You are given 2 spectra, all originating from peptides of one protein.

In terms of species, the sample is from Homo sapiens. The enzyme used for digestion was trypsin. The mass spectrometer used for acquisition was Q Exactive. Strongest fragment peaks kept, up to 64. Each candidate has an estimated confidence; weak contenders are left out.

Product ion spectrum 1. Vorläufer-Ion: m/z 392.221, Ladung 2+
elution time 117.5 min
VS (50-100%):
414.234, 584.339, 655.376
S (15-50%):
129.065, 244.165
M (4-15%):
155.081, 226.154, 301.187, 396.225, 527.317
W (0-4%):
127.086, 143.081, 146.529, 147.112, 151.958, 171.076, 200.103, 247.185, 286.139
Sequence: GAAGLP(+15.99)GPK, fairly high
Matched peaks: [(147.112, "y1"), (244.165, "y2"), (301.187, "y3"), (414.234, "y4"), (527.317, "y5"), (584.339, "y6"), (655.376, "y7"), (129.065, "b2"), (200.103, "b3"), (226.154, "y2-H2O"), (396.225, "y4-H2O"), (127.086, "internal GP-CO"), (143.081, "internal AA"), (155.081, "internal GP"), (171.076, "internal P(+15.99)G")]

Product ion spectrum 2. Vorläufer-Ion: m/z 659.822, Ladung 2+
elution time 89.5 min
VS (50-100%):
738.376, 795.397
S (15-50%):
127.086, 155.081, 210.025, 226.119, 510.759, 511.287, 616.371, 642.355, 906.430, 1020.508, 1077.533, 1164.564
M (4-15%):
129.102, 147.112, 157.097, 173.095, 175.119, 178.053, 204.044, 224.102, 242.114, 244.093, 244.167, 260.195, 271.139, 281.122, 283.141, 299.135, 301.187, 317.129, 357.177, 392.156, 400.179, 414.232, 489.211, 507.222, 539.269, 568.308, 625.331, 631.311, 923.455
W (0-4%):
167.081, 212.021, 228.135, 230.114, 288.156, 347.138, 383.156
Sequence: GPSGPQGP(+15.99)GGPP(+15.99)GPK, fairly high
Matched peaks: [(147.112, "y1"), (244.167, "y2"), (301.187, "y3"), (414.232, "y4"), (511.287, "y5"), (568.308, "y6"), (625.331, "y7"), (738.376, "y8"), (795.397, "y9"), (923.455, "y10"), (1020.508, "y11"), (510.759, "y11++"), (1077.533, "y12"), (539.269, "y12++"), (1164.564, "y13"), (631.311, "y14++"), (155.081, "b2"), (242.114, "b3"), (299.135, "b4"), (129.102, "y1-H2O"), (906.430, "y10-NH3"), (224.102, "b3-H2O"), (281.122, "b4-H2O"), (507.222, "b6-NH3"), (127.086, "a2"), (271.139, "a4"), (226.119, "internal PQ"), (283.141, "internal GPQ")]

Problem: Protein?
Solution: Collagen alpha-1(I) chain (COL1A1, P02452).

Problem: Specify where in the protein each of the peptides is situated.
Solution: GPSGPQGPGGPPGPK (416-430), GAAGLPGPK (734-742).

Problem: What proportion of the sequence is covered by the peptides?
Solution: Residues covered: 24; residues in the protein: 1464; coverage: 2%.